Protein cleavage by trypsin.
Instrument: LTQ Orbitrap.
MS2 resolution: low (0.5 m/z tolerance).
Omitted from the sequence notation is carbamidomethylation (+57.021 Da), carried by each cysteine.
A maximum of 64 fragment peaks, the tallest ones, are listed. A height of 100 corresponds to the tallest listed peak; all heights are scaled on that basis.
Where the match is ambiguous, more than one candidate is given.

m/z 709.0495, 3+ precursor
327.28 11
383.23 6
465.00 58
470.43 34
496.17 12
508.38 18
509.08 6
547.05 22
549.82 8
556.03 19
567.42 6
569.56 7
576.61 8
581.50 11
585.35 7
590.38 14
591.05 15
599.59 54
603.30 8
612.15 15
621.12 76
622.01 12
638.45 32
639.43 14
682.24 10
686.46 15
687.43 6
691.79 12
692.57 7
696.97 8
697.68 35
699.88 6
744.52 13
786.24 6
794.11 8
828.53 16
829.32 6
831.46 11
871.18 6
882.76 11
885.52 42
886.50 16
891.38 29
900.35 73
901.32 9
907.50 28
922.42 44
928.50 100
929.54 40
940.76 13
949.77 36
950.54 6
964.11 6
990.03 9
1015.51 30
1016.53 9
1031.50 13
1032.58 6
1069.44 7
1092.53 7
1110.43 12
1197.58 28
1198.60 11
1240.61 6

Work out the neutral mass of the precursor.
2124.127 Da, the result of (m/z minus 1.00728) times 3.

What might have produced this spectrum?
VKVPDVSCPQSPDFVPLLK - almost certain

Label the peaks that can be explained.
y(4) = 470.43, y(5) = 569.56, y(7) = 831.46, y(8) = 928.50, y(8)²⁺ = 465.00, y(9) = 1015.51, y(9)²⁺ = 508.38, y(11) = 1240.61, y(11)²⁺ = 621.12, y(13)²⁺ = 744.52, y(14)²⁺ = 794.11, y(16)²⁺ = 900.35, y(17)²⁺ = 949.77, b(3) = 327.28, b(6) = 638.45, b(8) = 885.52, b(10) = 1110.43, b(10)²⁺ = 556.03, b(11) = 1197.58, b(11)²⁺ = 599.59, b(15)²⁺ = 828.53, b(18)²⁺ = 990.03, b(10)-H2O = 1092.53, b(11)-H2O²⁺ = 590.38, b(6) isotope = 639.43, b(8) isotope = 886.50, y(8) isotope = 929.54, y(9) isotope = 1016.53, b(11) isotope = 1198.60

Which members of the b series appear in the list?
b3, b6, b8, b10, b11, b15 and b18.

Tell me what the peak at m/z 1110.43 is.
m/z 1110.43 corresponds to b(10), i.e. the first 10 residues (VKVPDVSCPQ), charge 1+.

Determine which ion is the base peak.
m/z 928.50, ion y(8), the last 8 residues (PDFVPLLK), charge 1+.

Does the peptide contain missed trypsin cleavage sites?
1: after K2.